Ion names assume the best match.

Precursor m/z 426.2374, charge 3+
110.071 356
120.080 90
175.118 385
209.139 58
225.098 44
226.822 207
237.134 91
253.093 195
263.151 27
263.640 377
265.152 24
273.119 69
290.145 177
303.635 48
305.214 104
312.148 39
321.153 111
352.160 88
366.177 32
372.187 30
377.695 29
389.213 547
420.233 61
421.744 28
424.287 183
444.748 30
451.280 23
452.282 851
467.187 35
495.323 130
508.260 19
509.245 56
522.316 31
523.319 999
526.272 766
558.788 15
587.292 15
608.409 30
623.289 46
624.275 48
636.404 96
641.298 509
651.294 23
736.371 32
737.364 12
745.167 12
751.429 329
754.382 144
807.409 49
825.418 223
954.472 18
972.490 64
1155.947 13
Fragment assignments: 175.118 [y1 +R] | 290.145 [y2 +D] | 389.213 [y3 +V] | 526.272 [y4 +H] | 263.640 [y4 2+] | 641.298 [y5 +D] | 321.153 [y5 2+] | 754.382 [y6 +I] | 377.695 [y6 2+] | 825.418 [y7 +A] | 452.282 [b1 +(tmtpro)-F] | 523.319 [b2 +A] | 636.404 [b3 +I] | 751.429 [b4 +D] | 444.748 [b5 2+ +H] | 273.119 [y2-NH3] | 372.187 [y3-NH3] | 508.260 [y4-H2O] | 509.245 [y4-NH3] | 623.289 [y5-H2O] | 624.275 [y5-NH3] | 312.148 [y5-H2O 2+] | 736.371 [y6-H2O] | 807.409 [y7-H2O] | 424.287 [a1] | 495.323 [a2] | 608.409 [a3] | 420.233 [p-H2O 3+] | 209.139 [internal HV-CO] | 225.098 [internal DH-CO] | 237.134 [internal HV] | 253.093 [internal DH] | 352.160 [internal DHV] | 366.177 [internal IDH] | 467.187 [internal DHVD] | 110.071 [imm. H] | 120.080 [imm. F] | 305.214 [tag ion]
Call: (tmtpro)-FAIDHVDR (0.99)
Mods: a TMTpro tag on the N-terminus; Share of listed intensity explained: 93%; Bonds covered: 7 of 7; Observed mass: 1275.690 Da

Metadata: enzyme=trypsin. Data acquired on Orbitrap Fusion Lumos.